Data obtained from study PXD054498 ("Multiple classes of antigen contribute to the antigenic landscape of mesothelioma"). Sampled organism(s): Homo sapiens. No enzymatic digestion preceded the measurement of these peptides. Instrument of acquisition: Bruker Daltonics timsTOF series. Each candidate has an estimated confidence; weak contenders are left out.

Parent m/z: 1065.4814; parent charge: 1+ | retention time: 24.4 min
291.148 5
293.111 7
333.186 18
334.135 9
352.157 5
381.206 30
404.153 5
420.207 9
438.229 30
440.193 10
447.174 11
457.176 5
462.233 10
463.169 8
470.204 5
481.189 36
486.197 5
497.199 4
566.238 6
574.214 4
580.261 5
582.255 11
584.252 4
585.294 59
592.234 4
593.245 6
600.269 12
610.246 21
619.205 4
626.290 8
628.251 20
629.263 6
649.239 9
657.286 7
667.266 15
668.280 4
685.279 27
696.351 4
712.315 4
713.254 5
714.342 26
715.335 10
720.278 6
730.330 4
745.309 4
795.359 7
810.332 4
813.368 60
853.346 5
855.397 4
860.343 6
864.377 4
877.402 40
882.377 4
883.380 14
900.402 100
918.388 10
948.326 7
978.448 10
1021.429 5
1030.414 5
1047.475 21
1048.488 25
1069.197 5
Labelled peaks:
381.206 → y3
438.229 → y4
585.294 → y5
714.342 → y6
877.402 → y7
978.448 → y8
481.189 → b4
628.251 → b5
685.279 → b6
813.368 → b7
900.402 → b8
463.169 → b4-H2O
610.246 → b5-H2O
667.266 → b6-H2O
795.359 → b7-H2O
882.377 → b8-H2O
883.380 → b8-NH3
600.269 → a5
657.286 → a6
1047.475 → parent-H2O
293.111 → int(YE)
333.186 → int(FGK)
334.135 → int(EFG)
462.233 → int(EFGK)
497.199 → int(YEFG)
629.263 → b5 13C
668.280 → b6-H2O 13C
715.335 → y6 13C
1048.488 → parent-H2O 13C
Candidate peptides:
1. STYEFGKSF: secure
Modifications: none; Molecular formula: C50H68N10O16; Calculated monoisotopic mass: 1064.4815 Da; Precursor error: -6.9 ppm; Matched intensity: 76%; Cleavages seen: 8 of 8; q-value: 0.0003; Measured neutral mass: 1064.474 Da; Residues the ladder does not order: none